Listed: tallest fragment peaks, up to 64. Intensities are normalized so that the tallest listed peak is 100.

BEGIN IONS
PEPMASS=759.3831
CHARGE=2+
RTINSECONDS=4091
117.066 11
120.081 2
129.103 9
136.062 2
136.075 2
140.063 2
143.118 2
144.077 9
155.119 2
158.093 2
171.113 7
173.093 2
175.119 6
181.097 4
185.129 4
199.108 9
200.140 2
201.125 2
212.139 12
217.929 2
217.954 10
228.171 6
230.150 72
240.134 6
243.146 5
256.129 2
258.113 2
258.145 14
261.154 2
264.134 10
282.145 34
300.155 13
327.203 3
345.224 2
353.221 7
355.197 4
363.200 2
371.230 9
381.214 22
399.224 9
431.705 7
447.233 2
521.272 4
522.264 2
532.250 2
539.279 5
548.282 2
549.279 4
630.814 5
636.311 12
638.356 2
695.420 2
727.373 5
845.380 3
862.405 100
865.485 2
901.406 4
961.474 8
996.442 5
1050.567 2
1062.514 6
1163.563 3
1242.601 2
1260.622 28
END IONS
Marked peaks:
- 175.119: y(1) +R
- 549.279: y(4) +PNY
- 636.311: y(5) +S
- 862.405: y(7) +PE
- 431.705: y(7)²⁺
- 961.474: y(8) +V
- 1062.514: y(9) +T
- 1163.563: y(10) +T
- 1260.622: y(11) +P
- 630.814: y(11)²⁺
- 258.145: b(2) +[Carbamidomethyl]-SL
- 355.197: b(3) +P
- 158.093: y(1)-NH3
- 532.250: y(4)-NH3
- 845.380: y(7)-NH3
- 1242.601: y(11)-H2O
- 240.134: b(2)-H2O
- 539.279: b(5)-H2O
- 638.356: b(6)-H2O
- 117.066: a(1)
- 230.150: a(2)
- 327.203: a(3)
- 171.113: PT-CO internal
- 181.097: PT-H2O internal
- 199.108: PT internal
- 201.125: TV internal
- 282.145: PTT-H2O internal
- 300.155: PTT internal
- 399.224: PTTV internal
- 136.075: immonium Y
Possible sequences:
1) [Carbamidomethyl]-SLPTTVPESPNYR, 65%
Measured neutral mass: 1516.752 Da

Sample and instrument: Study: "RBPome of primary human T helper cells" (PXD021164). organism=Homo sapiens. Conditions of this sample: material: CD4+ T helper cells (TH0 culture); treatment: UV crosslinking; extract: oligo-dT RNA interactome capture eluate, RNase treated. For digestion, trypsin was used. Measured on Q Exactive HF (HCD).